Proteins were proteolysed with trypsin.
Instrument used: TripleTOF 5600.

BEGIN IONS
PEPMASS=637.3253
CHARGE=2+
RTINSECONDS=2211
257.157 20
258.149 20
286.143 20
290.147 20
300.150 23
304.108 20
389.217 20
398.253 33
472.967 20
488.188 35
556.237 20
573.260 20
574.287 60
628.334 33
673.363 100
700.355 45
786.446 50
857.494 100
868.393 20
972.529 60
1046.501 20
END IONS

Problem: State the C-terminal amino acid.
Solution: Arginine, symbol R.

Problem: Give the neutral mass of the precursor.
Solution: Neutral mass = 2 × (m/z − 1.00728) = 1272.636 Da.

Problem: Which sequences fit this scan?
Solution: SDVDALVNAVDR, 99%

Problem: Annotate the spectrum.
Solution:
- internal VDA, 286.143
- y2, 290.147
- y3, 389.217
- y5, 574.287
- y6, 673.363
- b7, 700.355
- y7, 786.446
- y8, 857.494
- b9-NH3, 868.393
- y9, 972.529

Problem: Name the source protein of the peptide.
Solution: Cysteine desulfurase CsdA (csdA, Q46925, Escherichia coli), residues 383 to 394.

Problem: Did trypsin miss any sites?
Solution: None.